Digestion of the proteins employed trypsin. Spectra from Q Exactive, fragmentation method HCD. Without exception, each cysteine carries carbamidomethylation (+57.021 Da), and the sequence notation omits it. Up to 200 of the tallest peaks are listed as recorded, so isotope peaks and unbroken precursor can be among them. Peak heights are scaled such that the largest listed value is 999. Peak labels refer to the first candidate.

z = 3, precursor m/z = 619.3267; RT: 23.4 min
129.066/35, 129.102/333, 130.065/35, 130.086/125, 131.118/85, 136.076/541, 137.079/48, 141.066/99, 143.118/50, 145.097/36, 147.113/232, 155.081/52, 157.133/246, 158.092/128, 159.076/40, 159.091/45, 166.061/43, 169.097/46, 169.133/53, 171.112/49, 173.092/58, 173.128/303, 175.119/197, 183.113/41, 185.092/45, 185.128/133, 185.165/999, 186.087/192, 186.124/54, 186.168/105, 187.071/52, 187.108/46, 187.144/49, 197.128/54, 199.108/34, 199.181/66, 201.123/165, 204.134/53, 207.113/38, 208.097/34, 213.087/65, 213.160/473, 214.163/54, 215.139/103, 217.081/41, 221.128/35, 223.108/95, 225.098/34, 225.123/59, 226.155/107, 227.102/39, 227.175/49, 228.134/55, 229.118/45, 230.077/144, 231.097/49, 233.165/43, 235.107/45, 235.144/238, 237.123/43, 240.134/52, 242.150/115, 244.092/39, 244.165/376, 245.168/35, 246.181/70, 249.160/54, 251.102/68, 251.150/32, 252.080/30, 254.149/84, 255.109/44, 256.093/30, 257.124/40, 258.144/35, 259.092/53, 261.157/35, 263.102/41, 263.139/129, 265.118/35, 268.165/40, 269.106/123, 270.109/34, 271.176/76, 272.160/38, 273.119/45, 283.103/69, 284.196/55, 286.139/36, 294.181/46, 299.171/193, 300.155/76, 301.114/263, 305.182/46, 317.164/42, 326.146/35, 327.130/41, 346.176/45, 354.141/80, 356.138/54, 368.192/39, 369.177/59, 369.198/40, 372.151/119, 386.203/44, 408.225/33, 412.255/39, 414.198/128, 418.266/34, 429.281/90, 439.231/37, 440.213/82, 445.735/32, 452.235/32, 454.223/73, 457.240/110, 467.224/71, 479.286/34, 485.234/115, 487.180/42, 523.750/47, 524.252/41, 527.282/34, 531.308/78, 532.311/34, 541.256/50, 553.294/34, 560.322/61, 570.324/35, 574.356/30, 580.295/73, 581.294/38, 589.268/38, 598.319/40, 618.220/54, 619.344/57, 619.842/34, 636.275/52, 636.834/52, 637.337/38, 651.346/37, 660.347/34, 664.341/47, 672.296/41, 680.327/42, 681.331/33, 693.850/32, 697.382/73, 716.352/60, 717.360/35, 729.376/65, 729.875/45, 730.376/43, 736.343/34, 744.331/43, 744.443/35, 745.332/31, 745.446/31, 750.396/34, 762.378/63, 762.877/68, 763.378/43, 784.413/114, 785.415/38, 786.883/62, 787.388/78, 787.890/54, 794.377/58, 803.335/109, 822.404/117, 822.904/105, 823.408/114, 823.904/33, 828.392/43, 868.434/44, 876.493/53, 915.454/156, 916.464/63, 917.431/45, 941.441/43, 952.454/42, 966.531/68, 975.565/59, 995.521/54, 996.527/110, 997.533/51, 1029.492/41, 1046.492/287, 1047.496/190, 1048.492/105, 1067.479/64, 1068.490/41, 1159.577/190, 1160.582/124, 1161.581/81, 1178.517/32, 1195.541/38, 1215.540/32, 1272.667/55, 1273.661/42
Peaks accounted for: y(1) +K = 147.11, y(2) +P = 244.17, y(4) +GK = 429.28, y(5) +M = 560.32, y(7) +SH = 784.41, y(8) +M = 915.45, y(9) +M = 1046.49, y(9)++ = 523.75, y(10)++ +I = 580.30, y(11) +L = 1272.67, y(11)++ = 636.83, y(14)++ +GGA = 729.38, y(15)++ +D = 786.88, y(16)++ +A = 822.40, b(2) +VL = 213.16, b(3) +A = 284.20, b(8) = 697.38, b(12) = 1159.58, y(1)-H2O = 129.10, y(1)-NH3 = 130.09, y(2)-H2O = 226.16, y(4)-NH3 = 412.26, a(2) = 185.17, int. GGA = 186.09, int. DGG = 230.08, int. GAL = 242.15, int. ADG = 244.09, int. GGAL = 299.17, int. LAD = 300.16, int. ADGG = 301.11, int. MGK = 317.16, int. MSH = 356.14, int. HMGK = 454.22, int. MMSH = 487.18, a(2) iso1 = 186.17, b(2) iso1 = 214.16, y(2) iso1 = 245.17, y(9)++ iso1 = 524.25, y(11)++ iso1 = 637.34, y(14)++ iso1 = 729.88, y(14)++ iso2 = 730.38, y(7) iso1 = 785.42, y(15)++ iso1 = 787.39, y(15)++ iso2 = 787.89, y(16)++ iso1 = 822.90, y(16)++ iso2 = 823.41, y(16)++ iso3 = 823.90, y(8) iso1 = 916.46, y(9) iso1 = 1047.50, y(9) iso2 = 1048.49, b(12) iso1 = 1160.58, b(12) iso2 = 1161.58, y(11) iso1 = 1273.66
ID: VLADGGALIMMSHMGKPK
P(correct): 99%
Alternative assignments: -
Mods: none
Chemical formula: C80H138N22O22S3
Bond coverage: 13 of 17
Order not shown by the fragments: V1-L2, G5-A7, G15-K16